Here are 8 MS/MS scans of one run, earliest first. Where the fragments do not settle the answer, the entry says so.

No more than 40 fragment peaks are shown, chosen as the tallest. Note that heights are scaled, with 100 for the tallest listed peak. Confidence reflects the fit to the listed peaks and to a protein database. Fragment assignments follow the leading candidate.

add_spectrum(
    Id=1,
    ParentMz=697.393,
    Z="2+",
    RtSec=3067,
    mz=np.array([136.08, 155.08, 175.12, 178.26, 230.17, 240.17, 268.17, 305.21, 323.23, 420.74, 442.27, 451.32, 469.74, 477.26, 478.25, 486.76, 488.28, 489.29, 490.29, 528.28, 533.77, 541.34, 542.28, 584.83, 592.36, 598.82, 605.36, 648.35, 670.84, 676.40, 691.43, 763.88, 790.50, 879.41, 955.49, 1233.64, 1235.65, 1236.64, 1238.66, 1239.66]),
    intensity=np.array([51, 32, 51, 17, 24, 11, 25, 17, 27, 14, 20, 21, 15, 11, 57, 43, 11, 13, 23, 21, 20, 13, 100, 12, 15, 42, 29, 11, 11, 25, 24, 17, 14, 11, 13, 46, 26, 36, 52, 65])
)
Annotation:
m/z 175.12: y1
m/z 592.36: b3
m/z 691.43: b4
m/z 790.50: b5
m/z 305.21: tag ion
Leading candidate: [TMTpro]-TSVVVQWDR [70%]
Neutral mass: 1392.771 Da

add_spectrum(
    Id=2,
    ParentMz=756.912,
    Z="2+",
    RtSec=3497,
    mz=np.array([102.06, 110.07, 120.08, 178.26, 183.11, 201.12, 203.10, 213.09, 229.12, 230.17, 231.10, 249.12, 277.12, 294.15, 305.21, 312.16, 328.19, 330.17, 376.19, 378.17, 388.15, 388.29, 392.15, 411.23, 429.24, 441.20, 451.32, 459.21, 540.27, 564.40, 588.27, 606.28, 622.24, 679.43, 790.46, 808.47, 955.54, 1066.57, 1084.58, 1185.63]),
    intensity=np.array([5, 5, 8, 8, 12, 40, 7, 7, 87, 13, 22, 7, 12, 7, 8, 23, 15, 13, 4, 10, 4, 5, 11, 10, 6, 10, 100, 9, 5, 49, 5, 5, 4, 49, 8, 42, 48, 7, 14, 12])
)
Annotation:
m/z 451.32: y1
m/z 564.40: y2
m/z 679.43: y3
m/z 808.47: y4
m/z 955.54: y5
m/z 1084.58: y6
m/z 1185.63: y7
m/z 229.12: b2
m/z 328.19: b3
m/z 429.24: b4
m/z 790.46: y4-H2O
m/z 1066.57: y6-H2O
m/z 411.23: b4-H2O
m/z 540.27: b5-H2O
m/z 201.12: a2
m/z 203.10: TE-CO internal
m/z 213.09: TE-H2O internal
m/z 231.10: TE internal
m/z 249.12: EF-CO internal
m/z 277.12: EF internal
m/z 312.16: EVT-H2O internal
m/z 330.17: EVT internal
m/z 378.17: TEF internal
m/z 392.15: FED internal
m/z 459.21: EVTE internal
m/z 102.06: immonium E
m/z 120.08: immonium F
m/z 305.21: tag ion
Leading candidate: VEVTEFEDIK[TMTpro] [99%]
Molecular formula: C62[13C]7H110N12[15N]2O23; Theoretical neutral mass: 1511.8044 Da; Share of listed intensity explained: 88%; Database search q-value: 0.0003; Neutral mass: 1511.809 Da

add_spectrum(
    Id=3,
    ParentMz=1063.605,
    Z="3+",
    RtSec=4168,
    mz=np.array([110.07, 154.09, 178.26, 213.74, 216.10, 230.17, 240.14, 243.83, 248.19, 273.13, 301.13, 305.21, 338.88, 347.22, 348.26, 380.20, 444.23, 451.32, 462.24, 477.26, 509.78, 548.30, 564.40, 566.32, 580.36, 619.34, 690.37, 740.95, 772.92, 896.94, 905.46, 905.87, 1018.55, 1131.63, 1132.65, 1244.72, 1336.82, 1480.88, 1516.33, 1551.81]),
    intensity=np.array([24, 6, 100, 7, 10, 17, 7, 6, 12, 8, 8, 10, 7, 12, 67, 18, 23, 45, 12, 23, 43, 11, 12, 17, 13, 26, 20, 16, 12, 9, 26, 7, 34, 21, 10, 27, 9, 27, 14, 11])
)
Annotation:
m/z 451.32: y1
m/z 580.36: y2
m/z 1480.88: y7
m/z 740.95: y7²⁺
m/z 477.26: b2
m/z 548.30: b3
m/z 619.34: b4
m/z 690.37: b5
m/z 905.46: b7
m/z 1018.55: b8
m/z 1131.63: b9
m/z 1244.72: b10
m/z 772.92: b12²⁺
m/z 216.10: SQ internal
m/z 273.13: YH-CO internal
m/z 301.13: YH internal
m/z 110.07: immonium H
m/z 305.21: tag ion
Leading candidate: [TMTpro]-GDAAASQLILYHYPELK[TMTpro]EEK[TMTpro] picked at isotope +1 [99%]
Molecular formula: C127[13C]21H234N28[15N]6O42; Theoretical neutral mass: 3186.7747 Da; Share of listed intensity explained: 46%; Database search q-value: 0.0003; Organism: Mus musculus; Neutral mass: 3187.793 Da (M+1 peak)

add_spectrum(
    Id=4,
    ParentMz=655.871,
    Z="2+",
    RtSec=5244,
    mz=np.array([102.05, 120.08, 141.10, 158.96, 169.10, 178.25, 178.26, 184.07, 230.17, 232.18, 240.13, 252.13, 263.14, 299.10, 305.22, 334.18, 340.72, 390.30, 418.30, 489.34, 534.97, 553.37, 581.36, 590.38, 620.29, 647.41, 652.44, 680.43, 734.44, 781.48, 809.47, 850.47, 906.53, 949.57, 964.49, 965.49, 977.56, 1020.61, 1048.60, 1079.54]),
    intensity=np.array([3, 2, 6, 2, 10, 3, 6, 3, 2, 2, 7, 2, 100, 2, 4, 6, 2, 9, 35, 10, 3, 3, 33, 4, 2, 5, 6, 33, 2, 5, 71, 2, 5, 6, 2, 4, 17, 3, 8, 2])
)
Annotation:
m/z 263.14: y2
m/z 334.18: y3
m/z 418.30: b1
m/z 581.36: b2
m/z 680.43: b3
m/z 809.47: b4
m/z 906.53: b5
m/z 977.56: b6
m/z 1048.60: b7
m/z 390.30: a1
m/z 553.37: a2
m/z 652.44: a3
m/z 781.48: a4
m/z 949.57: a6
m/z 1020.61: a7
m/z 141.10: PA-CO internal
m/z 169.10: PA internal
m/z 240.13: PAA internal
m/z 102.05: immonium E
m/z 120.08: immonium F
m/z 305.22: tag ion
Leading candidate: [TMTpro]-LYVEPAAPF [99%]
Molecular formula: C58[13C]7H96N10[15N]2O16; Theoretical neutral mass: 1309.7243 Da; Share of listed intensity explained: 86%; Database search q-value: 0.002; Organism: Mus musculus; Neutral mass: 1309.727 Da

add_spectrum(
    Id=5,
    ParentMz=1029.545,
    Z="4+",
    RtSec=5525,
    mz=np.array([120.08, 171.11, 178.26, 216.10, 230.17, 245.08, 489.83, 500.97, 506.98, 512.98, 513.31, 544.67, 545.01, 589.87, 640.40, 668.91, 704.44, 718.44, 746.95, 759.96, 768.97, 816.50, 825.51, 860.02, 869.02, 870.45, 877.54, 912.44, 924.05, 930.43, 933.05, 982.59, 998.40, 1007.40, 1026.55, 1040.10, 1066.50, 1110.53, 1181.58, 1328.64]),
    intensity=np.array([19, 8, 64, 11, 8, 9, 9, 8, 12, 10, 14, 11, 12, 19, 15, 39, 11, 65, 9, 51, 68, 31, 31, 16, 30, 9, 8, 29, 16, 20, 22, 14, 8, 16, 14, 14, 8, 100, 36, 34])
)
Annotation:
m/z 912.44: y8
m/z 1110.53: y10
m/z 1181.58: y11
m/z 1328.64: y12
m/z 489.83: b3²⁺
m/z 589.87: b5²⁺
m/z 640.40: b6²⁺
m/z 668.91: b7²⁺
m/z 718.44: b8²⁺
m/z 768.97: b9²⁺
m/z 825.51: b10²⁺
m/z 869.02: b11²⁺
m/z 933.05: b12²⁺
m/z 982.59: b13²⁺
m/z 1040.10: b14²⁺
m/z 1066.50: y19-H2O²⁺
m/z 759.96: b9-H2O²⁺
m/z 816.50: b10-H2O²⁺
m/z 860.02: b11-H2O²⁺
m/z 924.05: b12-H2O²⁺
m/z 216.10: SQ internal
m/z 245.08: DE internal
m/z 120.08: immonium F
Leading candidate: [TMTpro]-K[TMTpro]LQAETGVTISQVDEETFSIFAPTPTAMHEAR picked at isotope +2 [90%]
Molecular formula: C169[13C]14H292N42[15N]4O58S; Theoretical neutral mass: 4112.1385 Da; Share of listed intensity explained: 74%; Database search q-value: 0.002; Organism: Mus musculus; Neutral mass: 4114.151 Da (M+2 peak)

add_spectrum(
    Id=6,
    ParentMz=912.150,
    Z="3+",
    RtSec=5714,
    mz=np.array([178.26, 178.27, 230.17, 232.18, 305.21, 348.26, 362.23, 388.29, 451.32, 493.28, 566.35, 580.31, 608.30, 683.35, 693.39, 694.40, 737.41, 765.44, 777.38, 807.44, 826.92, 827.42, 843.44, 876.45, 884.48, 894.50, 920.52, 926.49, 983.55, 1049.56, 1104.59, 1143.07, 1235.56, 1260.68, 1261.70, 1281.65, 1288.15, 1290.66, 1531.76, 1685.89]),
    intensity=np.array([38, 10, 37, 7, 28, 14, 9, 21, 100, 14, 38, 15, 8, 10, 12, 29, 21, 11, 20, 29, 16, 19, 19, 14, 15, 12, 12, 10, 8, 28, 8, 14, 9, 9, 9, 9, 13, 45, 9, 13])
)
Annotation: none
Leading candidate: unidentified
Neutral mass: 2733.428 Da

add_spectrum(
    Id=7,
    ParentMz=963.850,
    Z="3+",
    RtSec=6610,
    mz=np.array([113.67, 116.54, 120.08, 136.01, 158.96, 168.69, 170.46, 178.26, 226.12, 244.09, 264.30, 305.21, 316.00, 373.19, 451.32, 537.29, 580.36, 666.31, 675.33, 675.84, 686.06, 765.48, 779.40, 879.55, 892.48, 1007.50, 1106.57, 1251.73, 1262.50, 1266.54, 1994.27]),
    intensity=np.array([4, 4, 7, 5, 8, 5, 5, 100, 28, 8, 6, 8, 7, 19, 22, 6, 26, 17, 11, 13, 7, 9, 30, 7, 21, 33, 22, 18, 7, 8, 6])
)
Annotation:
m/z 451.32: y1
m/z 580.36: y2
m/z 879.55: y5
m/z 1251.73: y8
m/z 666.31: b3
m/z 779.40: b4
m/z 892.48: b5
m/z 1007.50: b6
m/z 1106.57: b7
m/z 226.12: PQ internal
m/z 244.09: NE internal
m/z 373.19: PQF internal
m/z 120.08: immonium F
m/z 305.21: tag ion
Leading candidate: [TMTpro]-DMDLIDVNEAFAPQFLSVQ[Deamidated]K[TMTpro] [85%]
Molecular formula: C118[13C]14H207N25[15N]4O40S; Theoretical neutral mass: 2888.5127 Da; Share of listed intensity explained: 56%; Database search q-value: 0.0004; Organism: Mus musculus; Neutral mass: 2888.528 Da

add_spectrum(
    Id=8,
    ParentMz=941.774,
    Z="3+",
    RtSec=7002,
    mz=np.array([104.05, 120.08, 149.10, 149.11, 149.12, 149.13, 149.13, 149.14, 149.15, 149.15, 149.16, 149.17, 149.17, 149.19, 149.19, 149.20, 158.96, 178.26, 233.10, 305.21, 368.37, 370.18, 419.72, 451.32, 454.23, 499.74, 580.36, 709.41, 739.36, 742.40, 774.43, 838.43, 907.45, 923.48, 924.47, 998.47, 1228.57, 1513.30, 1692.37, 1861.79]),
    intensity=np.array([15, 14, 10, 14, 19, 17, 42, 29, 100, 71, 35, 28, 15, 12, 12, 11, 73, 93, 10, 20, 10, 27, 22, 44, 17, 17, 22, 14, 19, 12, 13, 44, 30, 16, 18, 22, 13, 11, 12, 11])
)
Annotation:
m/z 451.32: y1
m/z 580.36: y2
m/z 709.41: y3
m/z 739.36: b4
m/z 838.43: b5
m/z 998.47: b6
m/z 1228.57: b8
m/z 774.43: b5-CH4SO
m/z 104.05: immonium M
m/z 120.08: immonium F
m/z 305.21: tag ion
Leading candidate: [TMTpro]-SM[Oxidation]EAVC[Carbamidomethyl]MVMEAFENYEEK[TMTpro] picked at isotope +2 [75%]; alternatively [TMTpro]-SM[Oxidation]EAVC[Carbamidomethyl]MVMEAFEN[Deamidated]YEEK[TMTpro] picked at isotope +1 [15%]
Deamidation and a 13C precursor both add about 1 Da.
Organism: Mus musculus; Neutral mass: 2822.300 Da (M+2 peak)

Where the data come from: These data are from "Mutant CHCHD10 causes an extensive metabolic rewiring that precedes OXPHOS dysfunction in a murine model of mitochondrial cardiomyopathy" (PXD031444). The sample was sourced from Mus musculus. Sample conditions: material: heart. The proteins were cleaved with trypsin. Instrument: Orbitrap Fusion Lumos, HCD.